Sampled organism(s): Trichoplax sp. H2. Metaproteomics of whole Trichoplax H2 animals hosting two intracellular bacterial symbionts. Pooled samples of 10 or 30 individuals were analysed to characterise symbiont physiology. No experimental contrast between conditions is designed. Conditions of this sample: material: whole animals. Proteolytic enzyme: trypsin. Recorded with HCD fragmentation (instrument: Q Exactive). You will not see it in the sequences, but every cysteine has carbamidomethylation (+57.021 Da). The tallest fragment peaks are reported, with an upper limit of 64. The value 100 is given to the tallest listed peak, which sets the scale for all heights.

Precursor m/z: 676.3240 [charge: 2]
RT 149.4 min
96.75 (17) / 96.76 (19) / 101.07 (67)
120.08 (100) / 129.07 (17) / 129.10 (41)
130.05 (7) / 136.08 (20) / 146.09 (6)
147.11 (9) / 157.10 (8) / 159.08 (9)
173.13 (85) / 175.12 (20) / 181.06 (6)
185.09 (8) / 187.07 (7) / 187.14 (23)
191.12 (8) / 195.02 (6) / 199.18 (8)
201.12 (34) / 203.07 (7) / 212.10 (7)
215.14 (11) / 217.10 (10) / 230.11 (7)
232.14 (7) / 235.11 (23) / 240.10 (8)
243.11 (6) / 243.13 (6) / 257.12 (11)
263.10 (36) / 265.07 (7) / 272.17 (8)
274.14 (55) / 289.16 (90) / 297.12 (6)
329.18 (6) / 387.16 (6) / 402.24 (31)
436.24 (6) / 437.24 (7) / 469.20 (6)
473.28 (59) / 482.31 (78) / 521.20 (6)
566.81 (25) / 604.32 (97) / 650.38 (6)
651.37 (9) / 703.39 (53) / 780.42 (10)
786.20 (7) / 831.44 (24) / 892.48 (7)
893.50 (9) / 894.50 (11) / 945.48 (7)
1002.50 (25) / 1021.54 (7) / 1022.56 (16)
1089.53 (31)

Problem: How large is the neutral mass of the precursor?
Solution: Subtract 1.00728 from the m/z and multiply the result by 2: 1350.633 Da.

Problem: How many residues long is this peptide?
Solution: The peptide is 13 residues long.

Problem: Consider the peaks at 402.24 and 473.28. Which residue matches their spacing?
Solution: That is a gap of 71.04, so it matches alanine (A) (residue mass 71.04).

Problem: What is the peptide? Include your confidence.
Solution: FDSGNQVMAIGGR
Chance of being right: 0.99
Alternatives: -

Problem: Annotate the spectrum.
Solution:
120.08 imm(F)
604.32 y6
289.16 y3
101.07 imm(Q)
473.28 y5
703.39 y7
263.10 b2
402.24 y4
1089.53 y11
1002.50 y10
831.44 y8
235.11 a2
175.12 y1
945.48 y9
232.14 y2
203.07 int. DS
243.11 int. NQ
387.16 int. SGNQ
521.20 b5